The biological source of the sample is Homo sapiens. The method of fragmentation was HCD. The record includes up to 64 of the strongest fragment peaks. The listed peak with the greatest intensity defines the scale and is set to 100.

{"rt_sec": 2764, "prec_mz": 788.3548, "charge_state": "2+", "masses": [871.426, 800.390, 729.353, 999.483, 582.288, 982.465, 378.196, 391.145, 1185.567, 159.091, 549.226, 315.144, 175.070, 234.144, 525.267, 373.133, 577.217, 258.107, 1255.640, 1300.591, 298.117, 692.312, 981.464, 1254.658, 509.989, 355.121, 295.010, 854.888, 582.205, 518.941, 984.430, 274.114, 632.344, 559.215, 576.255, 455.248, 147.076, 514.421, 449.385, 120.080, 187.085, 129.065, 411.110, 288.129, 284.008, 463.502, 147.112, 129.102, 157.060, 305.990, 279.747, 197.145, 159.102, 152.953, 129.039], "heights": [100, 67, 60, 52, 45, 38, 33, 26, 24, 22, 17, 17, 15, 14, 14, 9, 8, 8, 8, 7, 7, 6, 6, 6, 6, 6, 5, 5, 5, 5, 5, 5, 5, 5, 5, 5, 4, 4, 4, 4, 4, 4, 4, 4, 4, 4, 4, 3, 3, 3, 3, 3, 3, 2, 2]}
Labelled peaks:
mz,ion
120.080,Imm-F
129.102,y1-H2O
147.076,a2
147.112,y1
157.060,b2-H2O
159.091,Imm-W
175.070,b2
234.144,y2
258.107,b3-H2O
315.144,int(WQ)
373.133,b4-H2O
378.196,y4
391.145,b4
525.267,y5
549.226,a5
559.215,b5-H2O
577.217,b5
582.288,y6
692.312,y13-H2O++
729.353,y7
800.390,y8
871.426,y9
982.465,y10-NH3
999.483,y10
1185.567,y11
1300.591,y12
Candidates:
  SSTDWQAAFGFGSSK, probability 99%
Mods: none
Chemical formula: C70H98N18O24
Theoretical neutral mass: 1574.7001 Da
Error: -3.2 ppm
Share of listed intensity explained: 83%
Protein's organism: Homo sapiens
Order taken from the database: G12-S13